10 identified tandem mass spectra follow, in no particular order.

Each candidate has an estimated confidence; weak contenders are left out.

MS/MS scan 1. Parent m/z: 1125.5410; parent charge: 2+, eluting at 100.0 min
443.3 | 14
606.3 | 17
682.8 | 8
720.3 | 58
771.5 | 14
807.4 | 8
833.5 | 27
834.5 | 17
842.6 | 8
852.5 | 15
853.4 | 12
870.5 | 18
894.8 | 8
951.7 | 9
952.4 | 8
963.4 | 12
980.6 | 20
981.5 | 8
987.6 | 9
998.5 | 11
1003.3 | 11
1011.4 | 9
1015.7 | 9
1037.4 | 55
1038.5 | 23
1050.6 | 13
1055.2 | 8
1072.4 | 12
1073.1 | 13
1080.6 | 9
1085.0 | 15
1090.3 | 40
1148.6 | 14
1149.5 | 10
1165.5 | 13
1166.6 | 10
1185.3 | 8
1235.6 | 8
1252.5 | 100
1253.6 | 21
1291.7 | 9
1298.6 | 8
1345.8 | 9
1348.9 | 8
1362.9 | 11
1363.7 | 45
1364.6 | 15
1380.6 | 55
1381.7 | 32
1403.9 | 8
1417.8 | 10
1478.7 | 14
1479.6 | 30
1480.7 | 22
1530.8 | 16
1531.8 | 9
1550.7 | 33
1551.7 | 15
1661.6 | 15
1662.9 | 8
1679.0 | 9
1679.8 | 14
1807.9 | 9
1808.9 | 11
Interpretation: SDQLQQAVQSQGFINYC[Carbamidomethyl]QK[Label:13C(6)15N(2)], very strong, 99%
Peak annotations: {"443.3": "y3", "606.3": "y4", "720.3": "y5", "771.5": "b7", "833.5": "y6", "834.5": "y6 13C", "852.5": "b8-H2O", "870.5": "b8", "894.8": "y15-H2O^2", "963.4": "y7-NH3", "980.6": "y7 or b9-H2O", "998.5": "b9", "1037.4": "y8", "1038.5": "y8 13C", "1165.5": "y9", "1166.6": "y9 13C", "1252.5": "y10", "1380.6": "y11", "1381.7": "y11 13C", "1479.6": "y12", "1480.7": "y12 13C", "1530.8": "b14", "1531.8": "b14 13C", "1550.7": "y13", "1551.7": "y13 13C", "1807.9": "b16", "1808.9": "b16 13C"}

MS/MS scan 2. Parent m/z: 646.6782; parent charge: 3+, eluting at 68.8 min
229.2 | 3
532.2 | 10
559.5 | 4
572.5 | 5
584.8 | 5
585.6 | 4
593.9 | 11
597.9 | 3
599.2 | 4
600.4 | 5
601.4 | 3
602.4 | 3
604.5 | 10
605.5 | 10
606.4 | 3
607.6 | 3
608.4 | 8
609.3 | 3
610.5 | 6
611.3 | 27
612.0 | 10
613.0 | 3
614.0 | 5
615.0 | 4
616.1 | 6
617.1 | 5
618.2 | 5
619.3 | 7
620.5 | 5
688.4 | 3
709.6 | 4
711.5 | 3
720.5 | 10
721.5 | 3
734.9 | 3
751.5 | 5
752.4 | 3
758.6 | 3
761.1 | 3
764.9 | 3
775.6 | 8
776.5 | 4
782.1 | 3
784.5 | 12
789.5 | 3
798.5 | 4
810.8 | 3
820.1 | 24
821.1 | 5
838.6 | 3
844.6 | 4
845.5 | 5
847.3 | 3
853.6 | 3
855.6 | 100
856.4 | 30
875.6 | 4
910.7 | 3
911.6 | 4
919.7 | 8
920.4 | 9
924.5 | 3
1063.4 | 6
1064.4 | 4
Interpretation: VEAAQETVADYQQTIK[Label:13C(6)15N(2)]K[Label:13C(6)15N(2)], very strong, 99%
Peak annotations: {"229.2": "b2", "611.3": "b6-NH3", "720.5": "y12^2", "784.5": "y13^2", "820.1": "y14^2", "855.6": "y15^2", "920.4": "y16^2", "924.5": "y7"}

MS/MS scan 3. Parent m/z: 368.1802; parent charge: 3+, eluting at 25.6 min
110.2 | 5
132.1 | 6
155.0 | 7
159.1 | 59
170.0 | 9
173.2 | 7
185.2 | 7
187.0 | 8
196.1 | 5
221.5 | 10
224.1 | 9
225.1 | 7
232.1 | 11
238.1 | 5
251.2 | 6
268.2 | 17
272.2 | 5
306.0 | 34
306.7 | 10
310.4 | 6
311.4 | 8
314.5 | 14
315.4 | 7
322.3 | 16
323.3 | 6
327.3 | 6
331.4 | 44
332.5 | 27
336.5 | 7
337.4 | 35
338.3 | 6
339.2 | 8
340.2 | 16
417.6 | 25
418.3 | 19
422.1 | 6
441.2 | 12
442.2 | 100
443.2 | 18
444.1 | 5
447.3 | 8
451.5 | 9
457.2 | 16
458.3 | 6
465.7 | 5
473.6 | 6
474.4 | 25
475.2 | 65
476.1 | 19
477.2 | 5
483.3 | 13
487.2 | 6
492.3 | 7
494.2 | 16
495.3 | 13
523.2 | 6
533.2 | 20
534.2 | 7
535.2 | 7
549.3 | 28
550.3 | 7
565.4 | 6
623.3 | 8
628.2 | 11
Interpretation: HSIHWPC[Carbamidomethyl]R[Label:13C(6)15N(4)], very strong, 99%
Peak annotations: {"159.1": "imm(W)", "185.2": "y1", "238.1": "b4^2", "314.5": "y4^2", "331.4": "b5^2", "442.2": "y3", "443.2": "y3 13C", "457.2": "b4-H2O", "458.3": "b4-H2O 13C", "475.2": "b4", "476.1": "b4 13C", "483.3": "y7^2", "628.2": "y4"}

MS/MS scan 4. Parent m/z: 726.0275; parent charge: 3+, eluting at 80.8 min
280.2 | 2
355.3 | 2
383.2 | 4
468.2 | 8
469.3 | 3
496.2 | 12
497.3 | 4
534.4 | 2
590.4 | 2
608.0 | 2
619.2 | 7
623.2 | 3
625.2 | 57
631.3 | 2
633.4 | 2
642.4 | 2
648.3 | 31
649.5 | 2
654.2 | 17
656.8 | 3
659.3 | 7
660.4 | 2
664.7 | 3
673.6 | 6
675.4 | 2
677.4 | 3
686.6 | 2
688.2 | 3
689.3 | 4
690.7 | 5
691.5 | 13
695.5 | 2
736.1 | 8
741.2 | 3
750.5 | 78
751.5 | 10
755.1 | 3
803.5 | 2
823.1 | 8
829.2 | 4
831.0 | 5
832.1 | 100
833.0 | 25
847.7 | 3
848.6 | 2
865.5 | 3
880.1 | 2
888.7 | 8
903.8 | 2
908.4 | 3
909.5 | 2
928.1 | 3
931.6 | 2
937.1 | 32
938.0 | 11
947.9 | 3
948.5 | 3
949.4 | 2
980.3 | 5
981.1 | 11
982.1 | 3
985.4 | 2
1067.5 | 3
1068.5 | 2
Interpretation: ESSPLYSPTFSDSTSAVK[Label:13C(6)15N(2)]EK[Label:13C(6)15N(2)], strong, 90%
Peak annotations: {"496.2": "b5-H2O", "497.3": "b5-H2O 13C", "534.4": "y10^2", "590.4": "y5", "608.0": "y11^2", "625.2": "y17^3", "654.2": "y18^3", "750.5": "y14^2 or b14^2", "823.1": "y15-H2O^2", "832.1": "y15^2", "865.5": "y8", "888.7": "y16^2", "937.1": "y17^2", "1067.5": "y10", "1068.5": "y10 13C"}

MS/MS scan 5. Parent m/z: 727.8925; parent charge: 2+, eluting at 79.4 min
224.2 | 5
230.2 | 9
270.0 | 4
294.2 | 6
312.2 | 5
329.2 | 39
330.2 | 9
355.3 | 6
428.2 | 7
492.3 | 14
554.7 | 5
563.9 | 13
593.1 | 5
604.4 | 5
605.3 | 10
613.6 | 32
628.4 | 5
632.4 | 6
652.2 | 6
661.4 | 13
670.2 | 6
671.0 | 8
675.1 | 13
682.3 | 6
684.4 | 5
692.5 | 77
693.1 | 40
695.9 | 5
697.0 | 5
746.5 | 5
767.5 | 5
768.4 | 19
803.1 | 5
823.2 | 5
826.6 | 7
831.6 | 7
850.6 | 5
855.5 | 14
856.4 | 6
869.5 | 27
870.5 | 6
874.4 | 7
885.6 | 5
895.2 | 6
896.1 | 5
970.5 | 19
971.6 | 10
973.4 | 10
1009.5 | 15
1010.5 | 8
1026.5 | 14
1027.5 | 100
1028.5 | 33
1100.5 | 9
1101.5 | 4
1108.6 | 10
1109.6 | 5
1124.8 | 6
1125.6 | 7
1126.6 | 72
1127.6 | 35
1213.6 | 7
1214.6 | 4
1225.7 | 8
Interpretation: NDVVGTTYLHLSK[Label:13C(6)15N(2)], very strong, 99%
Peak annotations: {"224.2": "y2-H2O", "230.2": "b2", "312.2": "b3-NH3", "329.2": "b3", "355.3": "y3", "428.2": "b4", "492.3": "y4", "563.9": "y10^2", "605.3": "y5", "613.6": "y11^2", "670.2": "b7-NH3", "671.0": "y12^2", "768.4": "y6", "869.5": "y7", "870.5": "y7 13C", "970.5": "y8", "971.6": "y8 13C", "1009.5": "y9-H2O", "1027.5": "y9", "1028.5": "y9 13C", "1100.5": "b10", "1101.5": "b10 13C", "1108.6": "y10-H2O", "1126.6": "y10", "1127.6": "y10 13C", "1213.6": "b11", "1214.6": "b11 13C", "1225.7": "y11"}

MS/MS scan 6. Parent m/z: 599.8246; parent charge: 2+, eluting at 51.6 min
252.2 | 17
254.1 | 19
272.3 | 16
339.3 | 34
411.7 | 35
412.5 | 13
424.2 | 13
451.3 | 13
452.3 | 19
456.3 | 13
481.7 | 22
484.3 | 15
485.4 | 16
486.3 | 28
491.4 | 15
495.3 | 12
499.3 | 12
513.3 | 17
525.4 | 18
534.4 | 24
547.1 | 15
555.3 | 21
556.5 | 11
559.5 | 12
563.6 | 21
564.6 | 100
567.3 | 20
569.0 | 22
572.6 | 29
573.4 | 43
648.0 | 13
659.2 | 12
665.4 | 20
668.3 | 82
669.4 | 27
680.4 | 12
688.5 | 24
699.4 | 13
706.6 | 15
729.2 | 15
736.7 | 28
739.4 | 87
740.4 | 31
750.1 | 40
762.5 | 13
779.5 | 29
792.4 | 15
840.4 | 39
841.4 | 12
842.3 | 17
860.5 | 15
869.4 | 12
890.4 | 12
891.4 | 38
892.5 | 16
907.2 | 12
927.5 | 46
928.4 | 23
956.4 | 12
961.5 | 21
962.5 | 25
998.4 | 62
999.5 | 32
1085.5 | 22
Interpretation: LSASTASELSPK[Label:13C(6)15N(2)], very strong, 99%
Peak annotations: {"252.2": "y2", "254.1": "b3-H2O", "272.3": "b3", "339.3": "y3", "452.3": "y4", "513.3": "b6-H2O", "668.3": "y6", "669.4": "y6 13C", "739.4": "y7", "740.4": "y7 13C", "840.4": "y8", "841.4": "y8 13C", "842.3": "b9-H2O", "860.5": "b9", "927.5": "y9", "928.4": "y9 13C", "998.4": "y10", "999.5": "y10 13C", "1085.5": "y11"}

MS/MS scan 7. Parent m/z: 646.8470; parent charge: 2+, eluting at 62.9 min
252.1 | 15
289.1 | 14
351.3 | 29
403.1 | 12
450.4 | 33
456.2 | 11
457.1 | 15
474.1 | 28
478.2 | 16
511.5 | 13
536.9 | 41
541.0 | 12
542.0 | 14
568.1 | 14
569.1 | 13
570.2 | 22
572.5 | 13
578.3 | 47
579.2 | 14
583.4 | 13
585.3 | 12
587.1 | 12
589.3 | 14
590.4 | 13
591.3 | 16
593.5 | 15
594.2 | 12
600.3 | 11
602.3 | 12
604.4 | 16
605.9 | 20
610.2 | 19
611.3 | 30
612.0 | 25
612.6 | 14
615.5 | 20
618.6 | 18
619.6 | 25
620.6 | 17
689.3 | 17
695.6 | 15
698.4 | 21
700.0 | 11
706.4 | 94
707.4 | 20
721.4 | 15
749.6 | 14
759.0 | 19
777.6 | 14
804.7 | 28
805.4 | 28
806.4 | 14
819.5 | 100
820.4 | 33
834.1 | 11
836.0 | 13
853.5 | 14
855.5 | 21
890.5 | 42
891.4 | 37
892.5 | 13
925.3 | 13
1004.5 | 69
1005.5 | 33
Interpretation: C[Carbamidomethyl]QNALQQVVAR[Label:13C(6)], very strong, 99%
Peak annotations: {"252.1": "y2", "289.1": "b2", "351.3": "y3", "403.1": "b3", "450.4": "y4", "456.2": "b4-H2O", "457.1": "b4-NH3", "474.1": "b4", "570.2": "b5-NH3", "578.3": "y5", "579.2": "y5 13C", "587.1": "b5", "689.3": "y6-NH3", "706.4": "y6", "707.4": "y6 13C", "819.5": "y7", "820.4": "y7 13C", "890.5": "y8", "1004.5": "y9", "1005.5": "y9 13C"}

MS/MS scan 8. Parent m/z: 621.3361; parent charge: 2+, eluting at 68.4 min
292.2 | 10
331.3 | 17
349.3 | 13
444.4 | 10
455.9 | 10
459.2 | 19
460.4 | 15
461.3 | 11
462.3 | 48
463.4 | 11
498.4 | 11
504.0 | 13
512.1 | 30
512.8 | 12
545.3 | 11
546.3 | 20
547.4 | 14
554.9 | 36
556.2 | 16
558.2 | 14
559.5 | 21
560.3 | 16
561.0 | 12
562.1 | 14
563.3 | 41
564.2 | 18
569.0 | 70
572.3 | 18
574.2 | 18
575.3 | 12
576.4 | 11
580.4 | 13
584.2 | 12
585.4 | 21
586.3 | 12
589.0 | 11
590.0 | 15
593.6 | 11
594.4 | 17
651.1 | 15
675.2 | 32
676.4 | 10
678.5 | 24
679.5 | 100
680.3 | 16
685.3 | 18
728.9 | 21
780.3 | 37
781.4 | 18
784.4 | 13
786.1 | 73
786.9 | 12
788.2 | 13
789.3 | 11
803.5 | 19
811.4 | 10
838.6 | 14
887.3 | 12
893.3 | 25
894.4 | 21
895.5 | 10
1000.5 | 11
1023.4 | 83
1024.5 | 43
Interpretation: K[Label:13C(6)15N(2)]IVITDC[Carbamidomethyl]GQLS, very strong, 99%
Peak annotations: {"331.3": "b3-H2O", "349.3": "b3", "444.4": "b4-H2O", "462.3": "b4", "463.4": "b4 13C", "545.3": "b5-H2O", "546.3": "b5-NH3 or y5-H2O", "563.3": "b5", "569.0": "b10^2", "678.5": "b6", "679.5": "y6", "680.3": "y6 13C", "780.3": "y7", "781.4": "y7 13C", "838.6": "b7", "893.3": "y8", "1023.4": "b9", "1024.5": "b9 13C"}

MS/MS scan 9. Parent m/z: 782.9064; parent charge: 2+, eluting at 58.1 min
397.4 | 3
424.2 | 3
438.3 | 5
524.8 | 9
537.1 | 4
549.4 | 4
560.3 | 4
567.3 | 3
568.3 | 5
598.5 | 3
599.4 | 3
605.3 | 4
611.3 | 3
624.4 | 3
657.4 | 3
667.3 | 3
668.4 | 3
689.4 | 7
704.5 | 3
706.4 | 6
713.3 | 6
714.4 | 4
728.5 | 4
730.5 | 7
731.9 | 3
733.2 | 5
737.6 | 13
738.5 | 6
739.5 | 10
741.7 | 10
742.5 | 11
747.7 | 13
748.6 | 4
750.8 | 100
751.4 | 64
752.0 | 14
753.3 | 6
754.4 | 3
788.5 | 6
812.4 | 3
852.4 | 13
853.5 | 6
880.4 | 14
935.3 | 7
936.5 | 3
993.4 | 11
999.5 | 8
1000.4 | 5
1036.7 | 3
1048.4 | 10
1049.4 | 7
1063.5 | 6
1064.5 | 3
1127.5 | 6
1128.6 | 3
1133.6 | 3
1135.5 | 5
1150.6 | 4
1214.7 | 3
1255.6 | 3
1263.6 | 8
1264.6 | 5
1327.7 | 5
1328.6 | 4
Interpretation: M[Oxidation]R[Label:13C(6)]QGEEVFQSLSK[Label:2H(4)], strong, 90%
Peak annotations: {"549.4": "y5-NH3", "624.4": "b5", "713.3": "y6", "753.3": "b6", "754.4": "b6 13C", "812.4": "y7", "852.4": "b7", "853.5": "b7 13C", "999.5": "b8", "1000.4": "b8 13C", "1214.7": "b10", "1255.6": "y11", "1327.7": "b11", "1328.6": "b11 13C"}

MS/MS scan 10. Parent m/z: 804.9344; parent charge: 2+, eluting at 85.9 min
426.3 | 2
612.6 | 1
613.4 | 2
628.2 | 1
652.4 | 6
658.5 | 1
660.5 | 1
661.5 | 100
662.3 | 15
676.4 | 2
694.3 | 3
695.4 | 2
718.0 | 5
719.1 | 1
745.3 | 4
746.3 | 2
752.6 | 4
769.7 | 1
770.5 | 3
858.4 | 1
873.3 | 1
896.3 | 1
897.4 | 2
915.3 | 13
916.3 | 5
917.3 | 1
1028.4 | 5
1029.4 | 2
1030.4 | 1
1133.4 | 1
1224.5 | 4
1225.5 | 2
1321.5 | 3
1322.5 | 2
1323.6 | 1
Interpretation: SSLPPVLGTESDATVK[Label:13C(6)15N(2)], very strong, 99%
Peak annotations: {"628.2": "y6", "652.4": "y13-H2O^2", "661.5": "y13^2", "694.3": "b7", "695.4": "b7 13C", "718.0": "y14^2", "915.3": "y9", "916.3": "y9 13C", "1028.4": "y10", "1029.4": "y10 13C", "1224.5": "y12", "1225.5": "y12 13C", "1321.5": "y13", "1322.5": "y13 13C"}

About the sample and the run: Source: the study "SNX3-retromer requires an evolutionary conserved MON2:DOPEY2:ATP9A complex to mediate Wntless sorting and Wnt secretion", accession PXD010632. Taxonomy: Homo sapiens. Sample details: strain: RPE-1; material: cell lysate; extract: GFP nanotrap immunoprecipitation; silac channels: GFP (light), GFP-SNX3 (medium), GFP-SNX12 (heavy). Peptides were produced with trypsin as the protease. Peptides were fragmented with CID and the spectra were recorded on LTQ Orbitrap Velos. MS2 resolution: low (0.5 m/z tolerance).